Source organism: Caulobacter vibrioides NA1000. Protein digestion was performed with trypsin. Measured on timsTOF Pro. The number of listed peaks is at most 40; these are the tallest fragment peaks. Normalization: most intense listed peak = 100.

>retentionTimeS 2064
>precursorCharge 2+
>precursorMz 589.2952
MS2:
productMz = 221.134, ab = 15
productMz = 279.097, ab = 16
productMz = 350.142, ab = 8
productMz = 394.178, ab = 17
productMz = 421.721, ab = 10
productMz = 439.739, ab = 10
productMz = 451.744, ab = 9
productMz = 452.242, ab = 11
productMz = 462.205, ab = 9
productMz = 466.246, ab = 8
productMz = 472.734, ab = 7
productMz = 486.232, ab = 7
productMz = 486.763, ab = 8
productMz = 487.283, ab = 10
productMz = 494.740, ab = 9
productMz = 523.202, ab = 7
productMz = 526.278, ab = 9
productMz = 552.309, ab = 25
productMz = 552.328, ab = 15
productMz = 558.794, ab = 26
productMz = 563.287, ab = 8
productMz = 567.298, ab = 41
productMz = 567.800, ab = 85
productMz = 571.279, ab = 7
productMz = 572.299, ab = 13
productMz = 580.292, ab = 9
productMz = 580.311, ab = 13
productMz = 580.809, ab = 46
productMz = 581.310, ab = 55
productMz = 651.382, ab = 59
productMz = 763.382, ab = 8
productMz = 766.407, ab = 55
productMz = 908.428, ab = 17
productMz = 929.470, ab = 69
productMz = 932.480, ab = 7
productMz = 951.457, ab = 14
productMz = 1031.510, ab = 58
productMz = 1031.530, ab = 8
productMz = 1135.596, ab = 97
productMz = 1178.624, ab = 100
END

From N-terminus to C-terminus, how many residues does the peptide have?
Its length is 9 residues.

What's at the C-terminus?
That is arginine (R).

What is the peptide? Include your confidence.
FTYDVTLYR
P(correct): 0.99

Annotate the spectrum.
929.470,y7+
651.382,y5+
766.407,y6+
552.309,y4+
394.178,b3-H2O+
580.292,parent-H2O++

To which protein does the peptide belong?
TonB dependent receptor (CCNA_03615, A0A0H3CDK2), residues 503 to 511.